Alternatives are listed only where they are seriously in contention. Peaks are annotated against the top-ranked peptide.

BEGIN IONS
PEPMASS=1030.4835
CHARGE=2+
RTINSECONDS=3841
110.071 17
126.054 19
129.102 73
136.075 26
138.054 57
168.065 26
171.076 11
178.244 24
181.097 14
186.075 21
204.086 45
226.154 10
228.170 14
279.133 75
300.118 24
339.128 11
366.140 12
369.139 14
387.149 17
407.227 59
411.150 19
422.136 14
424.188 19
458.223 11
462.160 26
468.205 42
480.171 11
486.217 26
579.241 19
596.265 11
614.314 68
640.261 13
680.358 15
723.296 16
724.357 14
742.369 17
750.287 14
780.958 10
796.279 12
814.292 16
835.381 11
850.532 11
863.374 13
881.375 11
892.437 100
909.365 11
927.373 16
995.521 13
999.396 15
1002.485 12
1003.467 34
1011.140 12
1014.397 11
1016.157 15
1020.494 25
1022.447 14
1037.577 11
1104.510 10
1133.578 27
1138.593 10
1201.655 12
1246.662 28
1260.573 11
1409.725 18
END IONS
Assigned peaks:
- y8, 892.437
- y2, 279.133
- int(PDSSVK), 614.314
- y3, 407.227
- y9-NH3, 1003.467
- y11, 1246.662
- y10, 1133.578
- Imm-Y, 136.075
- int(PDSSV), 486.217
- y9, 1020.494
- int(PDS), 300.118
- int(M(ox)YL), 424.188
- y12, 1409.725
- int(PDSS), 387.149
- b8, 927.373
- b7, 814.292
- y6, 680.358
- b7-CH4SO, 750.287
- b9-H2O, 1022.447
- b8-CH4SO, 863.374
- b7-H2O, 796.279
- y9-H2O, 1002.485
- b8-H2O, 909.365
- b10-CH4SO, 1104.510
Best match: GETSEM(ox)YLIQPDSSVKPY [0.90]
Modified residues: oxidation on M6 | Formula: C90H138N20O33S | Calculated monoisotopic mass: 2058.9456 Da | Explained intensity: 48% | Backbone bonds with an ion: 8 of 17 | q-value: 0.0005 | Species: Homo sapiens | Observed mass: 2058.952 Da

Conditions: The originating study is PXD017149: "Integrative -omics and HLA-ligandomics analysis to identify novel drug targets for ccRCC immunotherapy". This one is from Homo sapiens. Sample conditions: material: tumor tissue; clinical group: clear cell renal cell carcinoma; extract: HLA class II peptides (Tü39 and L243 immunoprecipitation). Prep note: protease digestion skipped. Tandem mass spectra were obtained on LTQ Orbitrap by means of HCD fragmentation.